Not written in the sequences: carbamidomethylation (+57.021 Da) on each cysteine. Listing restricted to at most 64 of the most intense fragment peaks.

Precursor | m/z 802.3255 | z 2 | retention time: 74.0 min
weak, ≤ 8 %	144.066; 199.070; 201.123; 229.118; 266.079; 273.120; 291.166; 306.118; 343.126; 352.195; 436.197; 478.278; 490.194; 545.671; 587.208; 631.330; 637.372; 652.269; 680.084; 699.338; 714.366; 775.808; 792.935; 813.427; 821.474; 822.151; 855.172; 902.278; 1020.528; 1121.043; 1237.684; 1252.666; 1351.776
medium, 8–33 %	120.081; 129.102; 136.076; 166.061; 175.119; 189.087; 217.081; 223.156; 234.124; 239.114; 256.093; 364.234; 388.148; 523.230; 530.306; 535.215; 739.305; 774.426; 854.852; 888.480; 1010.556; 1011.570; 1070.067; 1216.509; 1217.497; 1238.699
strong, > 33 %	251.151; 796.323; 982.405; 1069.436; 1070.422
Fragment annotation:
- 796.323: y7
- 1069.436: y9
- 982.405: y8
- 217.081: b2
- 175.119: y1
- 739.305: y6
- 256.093: b3-H2O
- 1216.509: y10
- 523.230: y4
- 535.215: b5
- 388.148: b4
- 189.087: a2
- 120.081: immonium F
- 199.070: b2-H2O
- 652.269: y5
- 273.120: int TGN
- 436.197: y3
Peptide call: DTGNFSWGSESCTR
Confidence: very strong
Modifications: only the fixed ones; Formula: C65H94N20O26S; Intensity explained: 47%; Backbone bonds with an ion: 10 of 13; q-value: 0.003; Protein: 40S ribosomal protein S8 (NEMVEDRAFT_v1g195152, A7T0C1); Taxon: Nematostella vectensis; Precursor neutral mass: 1602.636 Da; Cleavage: one end was not made by the enzyme

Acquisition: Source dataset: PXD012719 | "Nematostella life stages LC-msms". Sample source (organism): Nematostella vectensis. The enzyme used for digestion was trypsin. Spectra from Q Exactive, fragmentation method HCD.